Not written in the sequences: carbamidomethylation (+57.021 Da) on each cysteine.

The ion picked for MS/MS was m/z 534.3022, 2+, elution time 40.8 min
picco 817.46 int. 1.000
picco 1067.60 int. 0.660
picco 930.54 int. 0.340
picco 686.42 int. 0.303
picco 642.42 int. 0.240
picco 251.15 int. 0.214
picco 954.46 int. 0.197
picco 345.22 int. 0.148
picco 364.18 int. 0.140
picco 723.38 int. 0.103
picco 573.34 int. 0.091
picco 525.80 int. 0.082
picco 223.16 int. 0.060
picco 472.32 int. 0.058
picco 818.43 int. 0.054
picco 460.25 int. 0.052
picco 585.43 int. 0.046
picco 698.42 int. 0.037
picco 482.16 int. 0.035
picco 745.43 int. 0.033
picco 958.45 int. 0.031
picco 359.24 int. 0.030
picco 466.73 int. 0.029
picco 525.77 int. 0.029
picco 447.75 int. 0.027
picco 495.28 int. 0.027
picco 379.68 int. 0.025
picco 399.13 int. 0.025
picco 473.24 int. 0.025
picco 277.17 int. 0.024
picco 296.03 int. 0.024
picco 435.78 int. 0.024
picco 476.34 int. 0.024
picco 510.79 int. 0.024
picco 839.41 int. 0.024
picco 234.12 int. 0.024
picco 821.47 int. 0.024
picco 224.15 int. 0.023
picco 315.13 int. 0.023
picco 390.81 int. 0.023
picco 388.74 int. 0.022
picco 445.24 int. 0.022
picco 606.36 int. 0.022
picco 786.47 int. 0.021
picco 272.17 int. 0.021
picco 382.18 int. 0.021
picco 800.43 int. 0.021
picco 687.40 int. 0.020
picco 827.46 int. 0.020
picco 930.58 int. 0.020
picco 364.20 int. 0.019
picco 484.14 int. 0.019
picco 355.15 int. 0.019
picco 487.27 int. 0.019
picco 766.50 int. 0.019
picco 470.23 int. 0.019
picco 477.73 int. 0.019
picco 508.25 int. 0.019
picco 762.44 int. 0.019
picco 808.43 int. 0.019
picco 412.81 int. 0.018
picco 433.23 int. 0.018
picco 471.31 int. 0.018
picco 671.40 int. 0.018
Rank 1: HLMLLDLGR
Conf.: 0.99
Competing matches: none in contention
Modifications: none
Bonds covered: 6 of 8
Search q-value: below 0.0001
Protein's organism: Caulobacter vibrioides
Peptide ends: one end was not made by the enzyme
Residues the ladder does not order: L7-R9
Peak labels: a2 223.16, b2 251.15, y3 345.22, b3-H2O 364.18, b3 382.18, y4 460.25, int MLLD 473.24, b4 495.28, prec-NH3++ 525.80, y5 573.34, y6 686.42, b6 723.38, y7-NH3 800.43, y7 817.46, y8 930.54, prec 1067.60

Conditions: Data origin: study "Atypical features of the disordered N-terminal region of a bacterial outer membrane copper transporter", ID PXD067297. The sample analysed here came from Caulobacter vibrioides NA1000. The sample: strain: NA1000; medium: PYE. Peptides were generated by digestion with trypsin. The instrument in this experiment was timsTOF Pro.